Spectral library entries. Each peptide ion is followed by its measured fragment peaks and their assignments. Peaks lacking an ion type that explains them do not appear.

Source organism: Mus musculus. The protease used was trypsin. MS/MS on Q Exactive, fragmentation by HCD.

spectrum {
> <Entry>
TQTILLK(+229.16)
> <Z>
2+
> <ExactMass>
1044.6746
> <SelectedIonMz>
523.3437
Mass	int [%]	assignment
101.071	4.1	imm Q
187.144	18.4	internal-TI-CO
197.128	3.8	internal-TI-H2O
199.180	3.5	internal-IL-CO
202.118	5.1	a_2
212.102	10.7	b_2-H2O
213.086	8.1	b_2-NH3
215.138	13.4	internal-TI
227.175	2.4	internal-IL
230.113	66.2	b_2
230.170	75.2	intact tag
310.211	2.0	internal-TIL-H2O
313.150	41.6	b_3-H2O
314.134	5.3	b_3-NH3
328.222	4.2	internal-TIL
331.160	20.5	b_3
359.248	2.7	y_1-NH3
376.275	100.0	y_1
426.233	7.1	b_4-H2O
444.244	2.3	b_4
489.358	68.4	y_2
602.442	70.2	y_3
715.525	22.4	y_4
816.573	27.8	y_5
}
Estimated probability: 95%